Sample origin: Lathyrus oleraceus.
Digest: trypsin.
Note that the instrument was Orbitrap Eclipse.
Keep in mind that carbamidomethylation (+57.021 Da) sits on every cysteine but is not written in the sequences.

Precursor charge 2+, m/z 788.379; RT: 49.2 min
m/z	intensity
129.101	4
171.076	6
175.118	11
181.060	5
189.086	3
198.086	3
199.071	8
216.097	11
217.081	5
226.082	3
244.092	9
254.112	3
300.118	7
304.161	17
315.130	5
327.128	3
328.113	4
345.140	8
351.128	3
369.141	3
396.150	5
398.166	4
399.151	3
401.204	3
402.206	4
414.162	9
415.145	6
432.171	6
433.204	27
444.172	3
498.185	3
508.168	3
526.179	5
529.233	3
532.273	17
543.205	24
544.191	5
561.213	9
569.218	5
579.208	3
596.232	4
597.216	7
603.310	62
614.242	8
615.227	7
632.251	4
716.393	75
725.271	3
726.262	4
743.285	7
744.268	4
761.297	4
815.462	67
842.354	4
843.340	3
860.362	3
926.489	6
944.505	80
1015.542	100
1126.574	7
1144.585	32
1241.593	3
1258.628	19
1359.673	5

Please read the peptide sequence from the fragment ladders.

Neutral mass 1574.743 Da (precursor m/z 788.379, 2+).

y series from the C-terminal end, starting value H2O + H+ (19.018):
y1 175.118: +156.100 = R
y2 304.161: +129.043 = E
y3 433.204: +129.043 = E
y4 532.273: +99.069 = V
y5 603.310: +71.037 = A
y6 716.393: +113.083 = L/I
y7 815.462: +99.069 = V
y8 944.505: +129.043 = E
y9 1015.542: +71.037 = A
y10 1144.585: +129.043 = E
y11 1258.628: +114.043 = N
y12 1359.673: +101.045 = T
Subtracting the last y ion from MH+: 216.08 = a mass that would fit D + T, or E + S

With a proton (1.007) as the starting point, the b ladder from the N-terminus reads:
b2 217.081: +216.074 = a mass that would fit D + T, or E + S
b4 432.171: +215.090 = a mass that would fit N + T, or Q + S
b5 561.213: +129.042 = E
b6 632.251: +71.038 = A
b7 761.297: +129.046 = E
b8 860.362: +99.065 = V

From these steps alone: [gap 216.074]TNEAEVLAVEER. L = Leu or Ile.

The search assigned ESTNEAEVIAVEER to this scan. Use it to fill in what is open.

The gap of 216.074 is ES, calculated 216.075.
The whole peptide comes to 1574.742 Da, against 1574.743 measured.

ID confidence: almost certain
Matched peaks: 175.118 [y1] | 189.086 [a2] | 198.086 [internal TN-H2O] | 199.071 [b2-H2O] | 216.097 [internal TN] | 217.081 [b2] | 226.082 [internal NE-H2O] | 244.092 [internal NE] | 300.118 [b3-H2O] | 304.161 [y2] | 315.130 [internal NEA] | 327.128 [internal TNE-H2O] | 345.140 [internal TNE] | 414.162 [b4-H2O] | 415.145 [b4-NH3] | 432.171 [b4] | 433.204 [y3] | 444.172 [internal NEAE] | 532.273 [y4] | 543.205 [b5-H2O] | 544.191 [b5-NH3] | 561.213 [b5] | 603.310 [y5] | 614.242 [b6-H2O] | 615.227 [b6-NH3] | 632.251 [b6] | 716.393 [y6] | 743.285 [b7-H2O] | 744.268 [b7-NH3] | 761.297 [b7] | 815.462 [y7] | 842.354 [b8-H2O] | 843.340 [b8-NH3] | 860.362 [b8] | 926.489 [y8-H2O] | 944.505 [y8] | 1015.542 [y9] | 1126.574 [y10-H2O] | 1144.585 [y10] | 1241.593 [y11-NH3] | 1258.628 [y11] | 1359.673 [y12]